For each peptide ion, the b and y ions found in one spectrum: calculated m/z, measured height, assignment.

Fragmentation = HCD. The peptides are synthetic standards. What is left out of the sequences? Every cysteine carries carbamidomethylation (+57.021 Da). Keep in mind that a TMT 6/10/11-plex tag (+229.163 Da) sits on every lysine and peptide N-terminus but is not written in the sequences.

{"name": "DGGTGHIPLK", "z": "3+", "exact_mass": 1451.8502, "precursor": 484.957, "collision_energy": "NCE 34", "mass_to_charge": [867.452,754.368,699.497,617.309,586.413,560.288,489.360,434.230,377.688,376.276,345.197,293.710], "h": [200,2000,300,5698,10000,500,1200,400,8301,2900,100,1801], "assignment": ["b7+","b6+","y4+","b5+","y3+","b4+","y2+","b7++","b6++","y1+","b1+","y3++"]}

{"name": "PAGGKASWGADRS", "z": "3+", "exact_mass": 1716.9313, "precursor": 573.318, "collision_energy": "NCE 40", "mass_to_charge": [1320.686,849.385,778.348,728.901,696.365,691.316,671.388,660.847,635.869,632.336,607.358,514.319,505.237,470.803,455.282,435.284,398.260,262.151,106.050], "h": [685,959,1233,8218,1370,959,2192,2603,4795,685,2329,5615,1644,1370,959,2054,2054,10000,548], "assignment": ["y11+","y8+","y7+","b11++","y12++","y6+","b10++","y11++","b9++","y10++","b8++","b7++","y5+","b6++","b3+","b5++","b2+","y2+","y1+"]}

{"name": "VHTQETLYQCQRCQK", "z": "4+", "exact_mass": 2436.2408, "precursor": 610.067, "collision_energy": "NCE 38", "mass_to_charge": [1038.578,986.483,935.959,925.494,871.929,824.446,807.408,756.884,700.342,695.404,664.365,624.308,618.811,567.345,554.781,519.793,504.334,474.766,466.298,463.251,412.727,410.737,376.276,348.206,329.239,284.176,233.652], "h": [100,200,400,200,3000,400,3999,4299,10000,500,900,100,5098,2000,2900,400,600,900,5400,2500,3899,400,1100,3501,3501,1801,2200], "assignment": ["b7+","y13++","y12++","b6+","y11++","b5+","y10++","y9++","y8++","b4+","y3+","y12+++","y7++","b3+","y6++","b7++","y2+","y5++","b2+","b6++","b5++","y4++","y1+","b4++","b1+","b3++","b2++"]}

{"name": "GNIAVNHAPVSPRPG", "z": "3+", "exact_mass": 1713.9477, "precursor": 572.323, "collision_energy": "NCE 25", "mass_to_charge": [935.526,917.495,798.467,780.436,709.399,684.424,612.346,601.846,585.356,565.807,552.312,516.273,514.319,513.278,503.785,468.267,459.251,426.246,401.235,390.722,355.203,173.092], "h": [100,200,2100,1400,9199,900,200,200,1000,100,1000,300,300,300,10000,6099,800,200,100,200,400,200], "assignment": ["b7+","y9+","b6+","y8+","y7+","b5+","y6+","b10++","b4+","y11++","b9++","y10++","b3+","y5+","b8++","b7++","y9++","y4+","b2+","y8++","y7++","y2+"]}

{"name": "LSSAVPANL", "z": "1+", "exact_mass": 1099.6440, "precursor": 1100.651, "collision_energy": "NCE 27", "mass_to_charge": [969.557,855.514,687.424,588.355,517.318,513.303,430.286,414.235,343.254,246.145], "h": [300,300,10000,2800,400,200,300,1000,400,100], "assignment": ["b8+","b7+","b5+","b4+","b3+","y5+","b2+","y4+","b1+","y2+"]}

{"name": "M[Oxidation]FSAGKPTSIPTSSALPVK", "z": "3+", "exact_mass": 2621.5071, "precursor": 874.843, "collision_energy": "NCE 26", "mass_to_charge": [1526.899,1494.839,1328.799,1241.767,1128.683,1124.127,1123.662,1096.623,1050.127,1031.630,1026.066,1006.611,971.093,969.524,934.005,930.582,890.489,846.973,843.550,763.953,756.518,747.923,715.427,691.381,685.481,647.865,572.397,564.845,548.815,524.274,516.319,475.344,377.206,376.276,343.244,286.702], "h": [778,444,444,444,7222,778,889,444,444,555,2222,555,555,1444,667,1000,333,444,889,111,778,5669,667,3110,1777,555,10000,555,1111,222,111,333,667,2444,111,333], "assignment": ["y13+","b10+","y11+","y10+","y9+","b18++","y18++","b6+","y17++","y8+","b16++","y16++","y15++","b15++","b14++","y7+","b13++","b12++","y6+","y13++","y5+","b10++","y12++","b9++","y4+","b8++","y3+","y9++","b6++","b2+","y8++","y2+","b1+","y1+","y4++","y3++"]}

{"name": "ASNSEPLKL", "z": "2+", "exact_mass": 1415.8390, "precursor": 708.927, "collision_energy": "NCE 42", "mass_to_charge": [1116.646,1029.614,928.494,915.571,828.539,815.410,718.357,699.497,643.379,602.444,589.314,502.282,489.360,388.239,301.207], "h": [900,400,1400,800,800,1500,8901,10000,1100,900,4199,4099,5601,3601,6899], "assignment": ["y8+","y7+","b7+","y6+","y5+","b6+","b5+","y4+","b8++","y3+","b4+","b3+","y2+","b2+","b1+"]}